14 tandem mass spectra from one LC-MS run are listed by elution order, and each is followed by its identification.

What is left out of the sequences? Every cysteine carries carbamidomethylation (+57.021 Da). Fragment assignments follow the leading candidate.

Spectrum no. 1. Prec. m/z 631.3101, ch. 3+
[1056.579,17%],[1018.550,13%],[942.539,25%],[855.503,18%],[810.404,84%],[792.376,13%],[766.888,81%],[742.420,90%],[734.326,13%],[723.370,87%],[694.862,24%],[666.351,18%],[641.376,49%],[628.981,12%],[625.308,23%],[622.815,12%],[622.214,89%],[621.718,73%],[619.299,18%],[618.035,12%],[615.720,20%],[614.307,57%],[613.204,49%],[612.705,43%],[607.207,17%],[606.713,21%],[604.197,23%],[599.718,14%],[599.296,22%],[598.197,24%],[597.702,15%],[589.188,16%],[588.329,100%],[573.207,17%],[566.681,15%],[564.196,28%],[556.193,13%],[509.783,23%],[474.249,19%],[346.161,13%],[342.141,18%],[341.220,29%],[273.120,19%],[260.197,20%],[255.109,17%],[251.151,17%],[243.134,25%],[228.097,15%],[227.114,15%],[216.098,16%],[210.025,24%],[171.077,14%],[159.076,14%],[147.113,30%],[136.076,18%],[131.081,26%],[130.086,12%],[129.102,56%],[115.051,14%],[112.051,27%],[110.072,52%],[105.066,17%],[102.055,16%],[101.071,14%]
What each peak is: 115.051 is b2 | 129.102 is y1-H2O | 130.086 is y1-NH3 | 147.113 is y1 | 216.098 is internal GGT | 255.109 is b4-H2O | 273.120 is b4 | 341.220 is y3 | 342.141 is b5-H2O | 625.308 is prec-H2O³⁺ | 641.376 is y6 | 666.351 is y13²⁺ | 694.862 is y14²⁺ | 723.370 is y15²⁺ | 742.420 is y7 | 766.888 is y16²⁺ | 810.404 is y17²⁺ | 855.503 is y8 | 942.539 is y9 | 1056.579 is y10
Ranked matches:
  GGGTSSGGSSTNSLTGSRPPK 0.99
Mods: none; Theoretical neutral mass: 1890.9031 Da; Bond coverage: 13 of 20; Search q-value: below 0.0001; Neutral mass: 1890.908 Da; Order not shown by the fragments: G3-T4, S9-T11, G16-R18

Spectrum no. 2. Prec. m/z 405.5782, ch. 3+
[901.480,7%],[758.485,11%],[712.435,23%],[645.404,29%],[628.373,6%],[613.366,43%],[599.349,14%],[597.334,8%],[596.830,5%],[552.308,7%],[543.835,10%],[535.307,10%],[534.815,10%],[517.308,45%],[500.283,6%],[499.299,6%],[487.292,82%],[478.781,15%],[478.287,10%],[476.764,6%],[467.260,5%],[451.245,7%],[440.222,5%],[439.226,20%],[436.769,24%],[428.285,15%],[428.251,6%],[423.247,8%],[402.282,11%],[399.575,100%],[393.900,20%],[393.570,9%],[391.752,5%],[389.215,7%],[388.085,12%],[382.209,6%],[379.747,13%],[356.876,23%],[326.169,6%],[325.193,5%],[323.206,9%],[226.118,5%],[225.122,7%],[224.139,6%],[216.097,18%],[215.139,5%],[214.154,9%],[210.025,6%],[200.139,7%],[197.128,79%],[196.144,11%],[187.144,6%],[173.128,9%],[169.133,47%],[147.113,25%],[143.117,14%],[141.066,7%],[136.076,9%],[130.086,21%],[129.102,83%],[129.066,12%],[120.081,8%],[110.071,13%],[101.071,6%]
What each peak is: 101.071 is a1 | 129.102 is y1-H2O | 130.086 is y1-NH3 | 147.113 is y1 | 187.144 is internal LT-CO | 197.128 is internal LT-H2O | 214.154 is a2 | 215.139 is internal LT | 216.097 is internal TN | 224.139 is b2-H2O | 225.122 is b2-NH3 | 323.206 is y5²⁺ | 326.169 is b3-NH3 | 379.747 is y6²⁺ | 399.575 is prec-H2O³⁺ | 402.282 is y3 | 428.251 is y7-NH3²⁺ | 436.769 is y7²⁺ | 439.226 is b4-H2O | 476.764 is b8-NH3²⁺ | 478.287 is y8-H2O²⁺ | 478.781 is y8-NH3²⁺ | 487.292 is y8²⁺ | 499.299 is y4-H2O | 500.283 is y4-NH3 | 517.308 is y4 | 534.815 is b9²⁺ | 543.835 is y9²⁺ | 552.308 is b5-H2O | 628.373 is y5-NH3 | 645.404 is y5 | 758.485 is y6
Ranked matches:
  QLTNLKDRVK 0.99
Mods: none; Theoretical neutral mass: 1213.7143 Da; Bond coverage: 8 of 9; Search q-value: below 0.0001; Neutral mass: 1213.713 Da; Order not shown by the fragments: R8-V9

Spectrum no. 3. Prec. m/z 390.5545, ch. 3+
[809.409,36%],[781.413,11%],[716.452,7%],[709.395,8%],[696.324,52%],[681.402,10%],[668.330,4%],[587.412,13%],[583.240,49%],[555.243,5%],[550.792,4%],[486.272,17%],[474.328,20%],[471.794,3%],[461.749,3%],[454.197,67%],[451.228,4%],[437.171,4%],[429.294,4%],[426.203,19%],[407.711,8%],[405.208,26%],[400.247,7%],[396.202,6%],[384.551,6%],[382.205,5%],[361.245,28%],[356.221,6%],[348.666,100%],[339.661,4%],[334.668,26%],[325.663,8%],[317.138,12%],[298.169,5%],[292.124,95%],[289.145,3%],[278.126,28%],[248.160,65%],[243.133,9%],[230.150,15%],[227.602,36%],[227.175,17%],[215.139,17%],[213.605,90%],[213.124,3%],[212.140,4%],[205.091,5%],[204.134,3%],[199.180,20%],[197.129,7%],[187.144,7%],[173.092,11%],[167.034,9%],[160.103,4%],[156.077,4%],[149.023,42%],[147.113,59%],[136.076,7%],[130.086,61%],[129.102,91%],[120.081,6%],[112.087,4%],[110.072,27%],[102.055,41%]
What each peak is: 102.055 is Imm-E | 110.072 is Imm-H | 112.087 is Imm-R-NH3 | 129.102 is y1-H2O | 130.086 is y1-NH3 | 147.113 is y1 | 187.144 is internal IT-CO | 197.129 is internal IT-H2O | 199.180 is internal LI-CO | 215.139 is internal IT | 227.175 is internal LI | 227.602 is b3²⁺ | 230.150 is y2-H2O | 243.133 is internal EL | 248.160 is y2 | 289.145 is a2 | 292.124 is b4²⁺ | 317.138 is b2 | 339.661 is b5-H2O²⁺ | 348.666 is b5²⁺ | 356.221 is internal ELI | 361.245 is y3 | 384.551 is prec-H2O³⁺ | 396.202 is b6-H2O²⁺ | 405.208 is b6²⁺ | 426.203 is a3 | 437.171 is b3-NH3 | 454.197 is b3 | 461.749 is b7²⁺ | 474.328 is y4 | 555.243 is a4 | 583.240 is b4 | 587.412 is y5 | 668.330 is a5 | 696.324 is b5 | 716.452 is y6 | 781.413 is a6 | 809.409 is b6
Ranked matches:
  RCHELIITK 0.99
Mods: only the fixed ones; Theoretical neutral mass: 1168.6387 Da; Bond coverage: 7 of 8; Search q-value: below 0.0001; Neutral mass: 1168.642 Da; Order not shown by the fragments: R1-C2

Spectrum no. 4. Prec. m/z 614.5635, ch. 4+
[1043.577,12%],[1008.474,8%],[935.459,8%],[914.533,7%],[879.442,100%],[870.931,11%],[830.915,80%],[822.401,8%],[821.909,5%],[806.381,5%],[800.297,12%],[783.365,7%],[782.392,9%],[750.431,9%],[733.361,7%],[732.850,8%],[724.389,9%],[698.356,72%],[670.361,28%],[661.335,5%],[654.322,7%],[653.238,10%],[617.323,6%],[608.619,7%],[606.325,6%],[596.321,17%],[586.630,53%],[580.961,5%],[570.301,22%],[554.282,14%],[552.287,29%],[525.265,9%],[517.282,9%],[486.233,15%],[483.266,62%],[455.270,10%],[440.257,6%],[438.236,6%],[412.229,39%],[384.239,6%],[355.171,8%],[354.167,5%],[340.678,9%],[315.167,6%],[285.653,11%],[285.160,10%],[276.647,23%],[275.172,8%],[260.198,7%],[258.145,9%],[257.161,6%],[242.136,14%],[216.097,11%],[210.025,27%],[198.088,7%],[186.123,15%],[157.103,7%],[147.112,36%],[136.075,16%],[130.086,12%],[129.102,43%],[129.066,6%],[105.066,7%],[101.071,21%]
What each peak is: 101.071 is Imm-Q | 129.102 is y1-H2O | 130.086 is y1-NH3 | 136.075 is Imm-Y | 147.112 is y1 | 198.088 is internal SQ-H2O | 216.097 is internal SQ | 242.136 is b5²⁺ | 257.161 is y2-H2O | 258.145 is y2-NH3 | 275.172 is y2 | 276.647 is b6-H2O²⁺ | 285.653 is b6²⁺ | 340.678 is b7-H2O²⁺ | 412.229 is b4 | 438.236 is y3 | 440.257 is internal PVSR | 455.270 is a5 | 483.266 is b5 | 525.265 is y4 | 552.287 is b6-H2O | 554.282 is y14³⁺ | 570.301 is b6 | 586.630 is y15³⁺ | 670.361 is a7 | 698.356 is b7 | 724.389 is b14²⁺ | 732.850 is y12²⁺ | 782.392 is y13²⁺ | 821.909 is y14-H2O²⁺ | 822.401 is y14-NH3²⁺ | 830.915 is y14²⁺ | 870.931 is y15-NH3²⁺ | 879.442 is y15²⁺
Ranked matches:
  RSPAASQPPVSRVNPQEESYQK 0.99
Mods: none; Theoretical neutral mass: 2454.2251 Da; Bond coverage: 12 of 21; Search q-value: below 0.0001; Neutral mass: 2454.225 Da; Order not shown by the fragments: R1-A4, S11-N14, P15-E18

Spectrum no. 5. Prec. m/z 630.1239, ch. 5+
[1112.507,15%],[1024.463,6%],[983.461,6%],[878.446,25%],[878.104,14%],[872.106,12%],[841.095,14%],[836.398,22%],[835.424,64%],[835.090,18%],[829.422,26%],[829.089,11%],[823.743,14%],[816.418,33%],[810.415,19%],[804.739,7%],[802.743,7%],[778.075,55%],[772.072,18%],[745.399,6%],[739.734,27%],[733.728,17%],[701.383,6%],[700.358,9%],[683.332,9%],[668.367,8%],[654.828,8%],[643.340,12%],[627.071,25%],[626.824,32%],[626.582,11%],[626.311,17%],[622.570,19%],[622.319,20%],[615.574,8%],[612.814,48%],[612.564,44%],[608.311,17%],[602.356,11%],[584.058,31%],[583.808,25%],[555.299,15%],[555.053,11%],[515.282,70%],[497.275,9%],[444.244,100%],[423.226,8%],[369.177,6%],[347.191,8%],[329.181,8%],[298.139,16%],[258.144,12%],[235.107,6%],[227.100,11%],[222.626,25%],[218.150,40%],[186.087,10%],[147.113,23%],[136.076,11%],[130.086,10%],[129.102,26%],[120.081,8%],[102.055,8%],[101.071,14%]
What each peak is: 101.071 is Imm-Q | 102.055 is a1 | 129.102 is y1-H2O | 130.086 is y1-NH3 | 147.113 is y1 | 186.087 is internal GQ | 218.150 is y2 | 222.626 is y4²⁺ | 227.100 is internal PE | 258.144 is y5²⁺ | 298.139 is internal APE | 329.181 is y3-H2O | 347.191 is y3 | 369.177 is internal APEA | 444.244 is y4 | 497.275 is y5-H2O | 515.282 is y5 | 626.311 is y6-NH3 | 643.340 is y6 | 683.332 is y7-NH3 | 700.358 is y7 | 701.383 is b18³⁺ | 739.734 is b19³⁺ | 778.075 is b20³⁺ | 816.418 is b21³⁺ | 835.424 is b22³⁺ | 878.104 is b23³⁺ | 878.446 is b23³⁺ 13C
Ranked matches:
  (ac)-SEADGLRQRRPLRPQVVTDDDGQAPEAK 0.90
Mods: acetylation on the N-terminus; Theoretical neutral mass: 3145.5865 Da; Bond coverage: 10 of 27; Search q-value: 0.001; Neutral mass: 3145.583 Da; Order not shown by the fragments: S1-T18

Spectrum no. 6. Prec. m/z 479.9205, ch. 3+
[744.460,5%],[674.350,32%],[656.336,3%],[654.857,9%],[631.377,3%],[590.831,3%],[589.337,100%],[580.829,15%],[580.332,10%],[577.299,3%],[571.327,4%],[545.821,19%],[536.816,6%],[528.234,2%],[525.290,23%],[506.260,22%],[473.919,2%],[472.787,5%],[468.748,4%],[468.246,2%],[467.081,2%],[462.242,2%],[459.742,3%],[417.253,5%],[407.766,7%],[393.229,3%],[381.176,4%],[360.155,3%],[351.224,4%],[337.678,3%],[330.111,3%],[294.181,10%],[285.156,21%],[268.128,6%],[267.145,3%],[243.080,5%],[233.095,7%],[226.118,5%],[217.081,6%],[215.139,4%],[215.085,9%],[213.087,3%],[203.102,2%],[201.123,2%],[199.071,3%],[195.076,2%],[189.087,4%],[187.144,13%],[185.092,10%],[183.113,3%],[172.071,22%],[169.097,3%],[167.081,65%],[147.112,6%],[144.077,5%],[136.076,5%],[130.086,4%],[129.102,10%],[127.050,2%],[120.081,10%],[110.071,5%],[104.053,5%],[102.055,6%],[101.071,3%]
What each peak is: 102.055 is a1 | 104.053 is Imm-M | 120.081 is Imm-F | 129.102 is y1-H2O | 130.086 is y1-NH3 | 147.112 is y1 | 233.095 is a2 | 243.080 is b2-H2O | 330.111 is b3-H2O | 351.224 is y5²⁺ | 393.229 is y9³⁺ | 407.766 is y6²⁺ | 472.787 is y7-NH3²⁺ | 473.919 is prec-H2O³⁺ | 536.816 is y8-H2O²⁺ | 545.821 is y8²⁺ | 580.332 is y9-H2O²⁺ | 580.829 is y9-NH3²⁺ | 589.337 is y9²⁺ | 654.857 is y10²⁺
Ranked matches:
  EMSEFIRERIK 0.99
Mods: none; Theoretical neutral mass: 1436.7446 Da; Bond coverage: 6 of 10; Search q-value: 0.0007; Neutral mass: 1436.740 Da; Order not shown by the fragments: E4-F5, R7-I10

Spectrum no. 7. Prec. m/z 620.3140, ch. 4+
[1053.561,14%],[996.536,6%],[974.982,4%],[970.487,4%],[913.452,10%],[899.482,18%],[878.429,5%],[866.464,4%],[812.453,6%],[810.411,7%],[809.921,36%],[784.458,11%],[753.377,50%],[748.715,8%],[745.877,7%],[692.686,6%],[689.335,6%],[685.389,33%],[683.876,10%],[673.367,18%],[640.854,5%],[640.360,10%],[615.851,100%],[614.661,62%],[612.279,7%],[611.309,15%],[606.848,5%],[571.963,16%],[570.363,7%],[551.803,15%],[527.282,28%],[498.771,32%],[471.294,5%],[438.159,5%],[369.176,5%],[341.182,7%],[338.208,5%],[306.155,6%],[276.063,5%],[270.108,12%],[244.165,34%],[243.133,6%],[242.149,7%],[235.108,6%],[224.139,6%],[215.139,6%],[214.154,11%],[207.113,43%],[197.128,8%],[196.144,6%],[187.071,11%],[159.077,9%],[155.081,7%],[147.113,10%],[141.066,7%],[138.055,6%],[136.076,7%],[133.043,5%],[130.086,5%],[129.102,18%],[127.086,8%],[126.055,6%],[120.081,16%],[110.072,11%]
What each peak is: 110.072 is Imm-H | 120.081 is Imm-F | 129.102 is y1-H2O | 130.086 is y1-NH3 | 147.113 is y1 | 207.113 is a2 | 235.108 is b2 | 640.360 is y11²⁺ | 683.876 is y12²⁺ | 692.686 is y19³⁺ | 748.715 is y21³⁺ | 913.452 is y17²⁺
Ranked matches:
  SFPAHLAADSDSPSTQLRAHELK 0.90
Mods: none; Theoretical neutral mass: 2477.2299 Da; Bond coverage: 6 of 22; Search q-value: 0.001; Neutral mass: 2477.227 Da; Order not shown by the fragments: S1-F2, P3-A4, H5-L6, A7-D11, P13-L22

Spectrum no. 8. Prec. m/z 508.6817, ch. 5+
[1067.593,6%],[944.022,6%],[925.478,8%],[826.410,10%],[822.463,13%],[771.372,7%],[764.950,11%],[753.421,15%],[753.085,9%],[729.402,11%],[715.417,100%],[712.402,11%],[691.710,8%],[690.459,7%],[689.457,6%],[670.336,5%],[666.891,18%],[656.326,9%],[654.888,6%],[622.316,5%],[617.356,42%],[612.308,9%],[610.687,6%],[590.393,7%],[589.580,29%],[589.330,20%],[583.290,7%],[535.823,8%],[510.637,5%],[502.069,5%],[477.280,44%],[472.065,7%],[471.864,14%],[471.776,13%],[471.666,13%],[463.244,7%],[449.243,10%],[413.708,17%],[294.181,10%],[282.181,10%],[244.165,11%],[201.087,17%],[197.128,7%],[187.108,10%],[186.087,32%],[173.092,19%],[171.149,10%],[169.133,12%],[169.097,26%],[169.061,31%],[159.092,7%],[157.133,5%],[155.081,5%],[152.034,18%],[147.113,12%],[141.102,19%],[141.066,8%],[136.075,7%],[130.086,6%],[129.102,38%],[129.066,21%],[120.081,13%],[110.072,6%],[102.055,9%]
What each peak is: 136.075 is Imm-Y | 141.102 is internal PA-CO | 155.081 is internal AT-H2O | 159.092 is Imm-W | 169.061 is b2-NH3 | 169.097 is internal PA | 169.133 is internal VP-CO | 173.092 is internal AT | 186.087 is b2 | 197.128 is internal VP | 282.181 is internal PAL | 471.666 is y20⁵⁺ | 471.776 is y8²⁺ | 471.864 is y20⁵⁺ 13C | 472.065 is y20⁵⁺ 13C2 | 477.280 is y12³⁺ | 535.823 is y9²⁺ | 583.290 is internal PALWD | 617.356 is y10²⁺ | 666.891 is y11²⁺ | 691.710 is y17³⁺ | 715.417 is y12²⁺ | 729.402 is y18³⁺ | 753.085 is y19³⁺ | 753.421 is y19³⁺ 13C | 764.950 is y13²⁺ | 822.463 is y14²⁺ | 944.022 is y16²⁺
Ranked matches:
  GQPALWDKDVPVYKPRTLATQR 0.99
Mods: none; Theoretical neutral mass: 2538.3707 Da; Bond coverage: 12 of 21; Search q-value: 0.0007; Neutral mass: 2538.372 Da; Order not shown by the fragments: G1-Q2, D7-K8, P15-R22

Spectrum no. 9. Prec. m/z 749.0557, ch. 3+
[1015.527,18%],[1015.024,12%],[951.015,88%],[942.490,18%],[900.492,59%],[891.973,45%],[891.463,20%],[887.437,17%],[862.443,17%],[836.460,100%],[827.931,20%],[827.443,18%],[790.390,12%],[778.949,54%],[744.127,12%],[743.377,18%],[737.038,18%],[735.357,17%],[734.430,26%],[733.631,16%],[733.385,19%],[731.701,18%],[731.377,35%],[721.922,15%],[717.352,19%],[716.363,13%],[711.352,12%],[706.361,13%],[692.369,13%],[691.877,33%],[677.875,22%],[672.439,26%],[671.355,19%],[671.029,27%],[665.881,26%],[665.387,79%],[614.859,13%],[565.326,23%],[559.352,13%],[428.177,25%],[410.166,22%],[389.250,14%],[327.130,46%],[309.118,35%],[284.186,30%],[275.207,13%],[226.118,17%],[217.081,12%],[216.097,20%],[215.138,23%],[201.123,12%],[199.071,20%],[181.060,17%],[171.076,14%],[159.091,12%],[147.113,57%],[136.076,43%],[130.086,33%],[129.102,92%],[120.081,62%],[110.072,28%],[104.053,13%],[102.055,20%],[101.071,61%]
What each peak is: 101.071 is Imm-Q | 102.055 is a1 | 129.102 is y1-H2O | 130.086 is y1-NH3 | 147.113 is y1 | 159.091 is Imm-W | 199.071 is b2-H2O | 201.123 is internal TV | 215.138 is internal IT | 216.097 is internal SQ | 217.081 is b2 | 275.207 is y2 | 327.130 is b3-H2O | 389.250 is y3 | 428.177 is b4-H2O | 559.352 is y5 | 565.326 is y9²⁺ | 614.859 is y10²⁺ | 665.387 is y11²⁺ | 672.439 is y6 | 721.922 is y12²⁺ | 743.377 is prec-NH3³⁺ | 778.949 is y13²⁺ | 836.460 is y14²⁺ | 891.973 is y15-NH3²⁺ | 900.492 is y15²⁺ | 951.015 is y16²⁺
Ranked matches:
  ESQTQDNITVRWDLGLNKK 0.99
Mods: none; Theoretical neutral mass: 2244.1499 Da; Bond coverage: 14 of 18; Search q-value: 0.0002; Neutral mass: 2244.145 Da; Order not shown by the fragments: E1-S2, R11-D13, G15-L16

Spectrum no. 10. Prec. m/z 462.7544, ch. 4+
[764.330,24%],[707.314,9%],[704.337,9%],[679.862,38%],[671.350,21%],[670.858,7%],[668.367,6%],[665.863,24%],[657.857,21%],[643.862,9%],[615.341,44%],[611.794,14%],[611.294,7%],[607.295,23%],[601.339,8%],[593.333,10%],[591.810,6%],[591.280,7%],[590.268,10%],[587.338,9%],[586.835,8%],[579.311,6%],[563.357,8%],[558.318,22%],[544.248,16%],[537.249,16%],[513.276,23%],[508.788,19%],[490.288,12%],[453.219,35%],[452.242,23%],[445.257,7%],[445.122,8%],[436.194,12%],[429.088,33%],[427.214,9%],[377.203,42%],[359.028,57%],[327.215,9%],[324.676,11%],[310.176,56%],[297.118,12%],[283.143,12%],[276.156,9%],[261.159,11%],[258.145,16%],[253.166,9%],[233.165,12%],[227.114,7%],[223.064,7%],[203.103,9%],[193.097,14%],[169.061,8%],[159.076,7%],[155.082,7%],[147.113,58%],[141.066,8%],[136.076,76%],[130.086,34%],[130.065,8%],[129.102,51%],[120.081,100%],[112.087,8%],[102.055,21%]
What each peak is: 102.055 is Imm-E | 112.087 is Imm-R-NH3 | 129.102 is y1-H2O | 130.086 is y1-NH3 | 136.076 is Imm-Y | 147.113 is y1 | 253.166 is b2-NH3 | 258.145 is y2-H2O | 276.156 is y2 | 377.203 is y3 | 452.242 is b7²⁺ | 490.288 is y4 | 508.788 is b8²⁺ | 513.276 is b4 | 558.318 is b9²⁺ | 586.835 is y10²⁺ | 587.338 is y10²⁺ 13C | 615.341 is b10²⁺ | 668.367 is y11²⁺ | 670.858 is b11-H2O²⁺ | 671.350 is b11-NH3²⁺ | 679.862 is b11²⁺
Ranked matches:
  LRQDYARLVNELTEK 0.99
Mods: none; Theoretical neutral mass: 1846.9901 Da; Bond coverage: 10 of 14; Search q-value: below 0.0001; Neutral mass: 1846.988 Da; Order not shown by the fragments: L1-D4, A6-R7

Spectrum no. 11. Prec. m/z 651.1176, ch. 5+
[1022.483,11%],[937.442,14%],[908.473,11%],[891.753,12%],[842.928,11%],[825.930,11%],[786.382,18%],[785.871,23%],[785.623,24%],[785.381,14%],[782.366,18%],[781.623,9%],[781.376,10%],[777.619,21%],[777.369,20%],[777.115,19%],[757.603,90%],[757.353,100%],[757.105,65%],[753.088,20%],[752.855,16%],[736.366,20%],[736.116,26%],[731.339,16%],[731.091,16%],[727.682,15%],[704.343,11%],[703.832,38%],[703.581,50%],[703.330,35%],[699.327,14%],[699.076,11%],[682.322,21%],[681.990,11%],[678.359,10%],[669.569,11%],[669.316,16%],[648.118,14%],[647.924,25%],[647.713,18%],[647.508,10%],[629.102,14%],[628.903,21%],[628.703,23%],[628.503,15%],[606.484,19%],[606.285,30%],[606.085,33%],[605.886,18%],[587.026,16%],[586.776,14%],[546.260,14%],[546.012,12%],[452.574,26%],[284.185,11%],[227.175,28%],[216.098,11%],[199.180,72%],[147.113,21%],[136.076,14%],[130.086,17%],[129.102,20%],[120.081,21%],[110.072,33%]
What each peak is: 110.072 is Imm-H | 120.081 is Imm-F | 129.102 is y1-H2O | 130.086 is y1-NH3 | 136.076 is Imm-Y | 147.113 is y1 | 199.180 is a2 | 227.175 is b2 | 452.574 is y11³⁺ | 605.886 is y25⁵⁺ | 606.085 is y25⁵⁺ 13C | 606.285 is y25⁵⁺ 13C2 | 606.484 is y25⁵⁺ 13C3 | 628.503 is y26⁵⁺ | 628.703 is y26⁵⁺ 13C | 628.903 is y26⁵⁺ 13C2 | 629.102 is y26⁵⁺ 13C3 | 647.508 is prec-H2O⁵⁺ | 647.713 is prec-NH3⁵⁺ | 678.359 is y11²⁺ | 681.990 is y17³⁺ | 682.322 is y17³⁺ 13C | 727.682 is y18³⁺ | 786.382 is y13²⁺ | 842.928 is y14²⁺ | 891.753 is y22³⁺ | 908.473 is b8 | 937.442 is y23³⁺ | 1022.483 is y17²⁺
Ranked matches:
  LLSQHSIEYHDDELSELRGESYRFAEK 0.90
Mods: none; Theoretical neutral mass: 3250.5531 Da; Bond coverage: 11 of 26; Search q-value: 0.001; Neutral mass: 3250.552 Da; Order not shown by the fragments: S3-Q4, S6-E8, D11-E13, S15-E16, L17-E26

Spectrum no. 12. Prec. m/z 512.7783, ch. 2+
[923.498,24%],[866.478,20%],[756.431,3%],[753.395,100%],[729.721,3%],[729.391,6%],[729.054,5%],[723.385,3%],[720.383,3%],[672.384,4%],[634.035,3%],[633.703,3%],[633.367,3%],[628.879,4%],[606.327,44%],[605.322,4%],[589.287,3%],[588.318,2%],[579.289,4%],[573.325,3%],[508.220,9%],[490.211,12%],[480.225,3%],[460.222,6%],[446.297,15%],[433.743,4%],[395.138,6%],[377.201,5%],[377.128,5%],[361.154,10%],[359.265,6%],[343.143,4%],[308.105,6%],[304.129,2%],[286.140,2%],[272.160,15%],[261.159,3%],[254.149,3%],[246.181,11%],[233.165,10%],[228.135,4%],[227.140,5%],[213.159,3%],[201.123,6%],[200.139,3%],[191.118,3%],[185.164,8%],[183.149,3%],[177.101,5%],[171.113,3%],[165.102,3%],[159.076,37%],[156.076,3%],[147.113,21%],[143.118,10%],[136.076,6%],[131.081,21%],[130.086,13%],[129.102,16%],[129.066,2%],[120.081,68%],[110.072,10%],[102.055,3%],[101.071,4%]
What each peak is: 120.081 is Imm-F | 129.102 is y1-H2O | 130.086 is y1-NH3 | 131.081 is a2 | 143.118 is internal GL-CO | 147.113 is y1 | 159.076 is b2 | 171.113 is internal GL | 185.164 is internal LV-CO | 201.123 is internal SL | 213.159 is internal LV | 233.165 is internal LF-CO | 246.181 is y2 | 254.149 is b3-H2O | 261.159 is internal LF | 272.160 is b3 | 308.105 is internal FC | 343.143 is internal CSL-H2O | 359.265 is y3 | 361.154 is internal CSL | 377.128 is internal FCS-H2O | 377.201 is y6²⁺ | 395.138 is internal FCS | 433.743 is y7²⁺ | 446.297 is y4 | 460.222 is internal CSLV | 508.220 is internal LFCS | 588.318 is y5-H2O | 606.327 is y5 | 753.395 is y6 | 866.478 is y7 | 923.498 is y8
Ranked matches:
  TGLFCSLVK 0.99
Mods: only the fixed ones; Theoretical neutral mass: 1023.5423 Da; Bond coverage: 8 of 8; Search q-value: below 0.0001; Neutral mass: 1023.542 Da; Order not shown by the fragments: none

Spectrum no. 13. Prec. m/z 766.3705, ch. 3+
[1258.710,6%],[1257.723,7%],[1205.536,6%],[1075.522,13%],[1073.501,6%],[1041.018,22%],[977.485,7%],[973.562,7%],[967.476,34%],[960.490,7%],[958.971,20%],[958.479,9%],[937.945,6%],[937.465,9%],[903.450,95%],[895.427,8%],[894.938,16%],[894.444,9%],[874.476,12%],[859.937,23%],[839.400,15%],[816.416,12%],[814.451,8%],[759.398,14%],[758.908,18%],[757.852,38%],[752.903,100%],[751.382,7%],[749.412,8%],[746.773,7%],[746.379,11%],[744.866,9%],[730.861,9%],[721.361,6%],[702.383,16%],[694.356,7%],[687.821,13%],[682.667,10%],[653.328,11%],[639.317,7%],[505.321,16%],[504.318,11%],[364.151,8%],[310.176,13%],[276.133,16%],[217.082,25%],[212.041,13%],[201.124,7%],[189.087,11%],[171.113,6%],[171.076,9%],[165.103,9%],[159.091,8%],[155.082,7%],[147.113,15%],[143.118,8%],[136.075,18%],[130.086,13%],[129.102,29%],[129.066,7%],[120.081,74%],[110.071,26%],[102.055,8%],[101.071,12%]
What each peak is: 101.071 is Imm-Q | 102.055 is Imm-E | 120.081 is Imm-F | 129.102 is y1-H2O | 130.086 is y1-NH3 | 147.113 is y1 | 159.091 is Imm-W | 189.087 is a2 | 217.082 is b2 | 276.133 is internal FQ | 364.151 is b3 | 758.908 is y12²⁺ | 816.416 is y13²⁺ | 859.937 is y14²⁺ | 894.444 is y15-H2O²⁺ | 894.938 is y15-NH3²⁺ | 903.450 is y15²⁺ | 958.479 is y16-H2O²⁺ | 958.971 is y16-NH3²⁺ | 967.476 is y16²⁺ | 1041.018 is y17²⁺
Ranked matches:
  TDFQSSDCLAREEVGRIWK 0.90
Mods: only the fixed ones; Theoretical neutral mass: 2296.0906 Da; Bond coverage: 7 of 18; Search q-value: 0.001; Neutral mass: 2296.090 Da; Order not shown by the fragments: T1-D2, C8-W18

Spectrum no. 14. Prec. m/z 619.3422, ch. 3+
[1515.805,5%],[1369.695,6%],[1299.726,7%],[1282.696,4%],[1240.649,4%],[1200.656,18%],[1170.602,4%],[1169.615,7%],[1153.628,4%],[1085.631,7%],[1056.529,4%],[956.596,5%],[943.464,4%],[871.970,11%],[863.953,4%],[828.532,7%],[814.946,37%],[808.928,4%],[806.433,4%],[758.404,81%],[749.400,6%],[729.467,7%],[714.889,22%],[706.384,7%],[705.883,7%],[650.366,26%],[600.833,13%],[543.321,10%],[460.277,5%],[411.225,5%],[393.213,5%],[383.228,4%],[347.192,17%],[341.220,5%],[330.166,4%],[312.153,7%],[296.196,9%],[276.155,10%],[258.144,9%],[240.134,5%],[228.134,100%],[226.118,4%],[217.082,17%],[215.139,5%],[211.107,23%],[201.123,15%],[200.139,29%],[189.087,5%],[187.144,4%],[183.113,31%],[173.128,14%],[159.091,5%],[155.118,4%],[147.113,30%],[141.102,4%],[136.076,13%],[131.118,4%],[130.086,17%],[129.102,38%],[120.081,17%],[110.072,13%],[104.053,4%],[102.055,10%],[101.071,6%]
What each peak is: 101.071 is Imm-Q | 102.055 is Imm-E | 129.102 is y1-H2O | 130.086 is y1-NH3 | 147.113 is y1 | 173.128 is internal IS-CO | 183.113 is internal IS-H2O | 189.087 is internal SE-CO | 200.139 is a2 | 201.123 is internal IS | 211.107 is b2-NH3 | 217.082 is internal SE | 228.134 is b2 | 258.144 is y2-H2O | 276.155 is y2 | 330.166 is y3-NH3 | 341.220 is b3 | 347.192 is y3 | 411.225 is b4-NH3 | 460.277 is y4 | 543.321 is y9²⁺ | 600.833 is y10²⁺ | 650.366 is y11²⁺ | 705.883 is y12-H2O²⁺ | 706.384 is y12-H2O²⁺ 13C | 714.889 is y12²⁺ | 729.467 is y6 | 749.400 is y13-H2O²⁺ | 758.404 is y13²⁺ | 806.433 is y14-NH3²⁺ | 814.946 is y14²⁺ | 828.532 is y7 | 871.970 is y15²⁺ | 956.596 is y8 | 1085.631 is y9 | 1200.656 is y10 | 1282.696 is y11-NH3 | 1299.726 is y11 | 1515.805 is y13
Ranked matches:
  LNISEVDEQVRLLAEK 0.99
Mods: none; Theoretical neutral mass: 1855.0051 Da; Bond coverage: 14 of 15; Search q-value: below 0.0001; Neutral mass: 1855.005 Da; Order not shown by the fragments: R11-L12

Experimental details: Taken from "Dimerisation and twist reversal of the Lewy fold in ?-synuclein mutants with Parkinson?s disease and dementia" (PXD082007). The sample material stems from Homo sapiens. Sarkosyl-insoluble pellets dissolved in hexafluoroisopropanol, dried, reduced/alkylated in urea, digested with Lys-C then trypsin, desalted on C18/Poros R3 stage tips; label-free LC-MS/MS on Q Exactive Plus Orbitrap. Sample conditions: material: brain; extract: sarkosyl-insoluble fraction; clinical group: Parkinson's disease; method: label-free LC-MS/MS, Q Exactive Plus. The digestion used trypsin. The technique used to fragment the peptides was HCD.